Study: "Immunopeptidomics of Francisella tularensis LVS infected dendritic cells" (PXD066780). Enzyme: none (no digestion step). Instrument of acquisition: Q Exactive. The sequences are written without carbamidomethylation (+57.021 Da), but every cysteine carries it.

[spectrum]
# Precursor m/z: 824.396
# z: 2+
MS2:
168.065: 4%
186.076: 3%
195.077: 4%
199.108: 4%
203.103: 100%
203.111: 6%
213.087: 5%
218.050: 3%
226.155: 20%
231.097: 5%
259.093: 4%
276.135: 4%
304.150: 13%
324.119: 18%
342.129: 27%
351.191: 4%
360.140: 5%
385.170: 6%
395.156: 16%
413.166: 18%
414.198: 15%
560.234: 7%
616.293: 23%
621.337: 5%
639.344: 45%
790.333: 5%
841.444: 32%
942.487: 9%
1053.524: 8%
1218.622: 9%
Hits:
* EETAFQTPKPSQTPS (confidence 0.99)
Theoretical neutral mass: 1646.7788 Da
Share of listed intensity explained: 79%
Cleavages seen: 7 of 14
Source protein: Nucleoporin NDC1 (Ndc1, Q8VCB1)
Annotated peaks: y2 (203.103), y3 (304.150), y6 (616.293), y8 (841.444), y9 (942.487), b2 (259.093), b3 (360.140), y4-18 (414.198), y10-17 (1053.524), b3-18 (342.129), b4-18 (413.166), b5-18 (560.234), a2 (231.097), internal TP (199.108), internal PK (226.155), internal FQ (276.135), internal PKPSQT (639.344)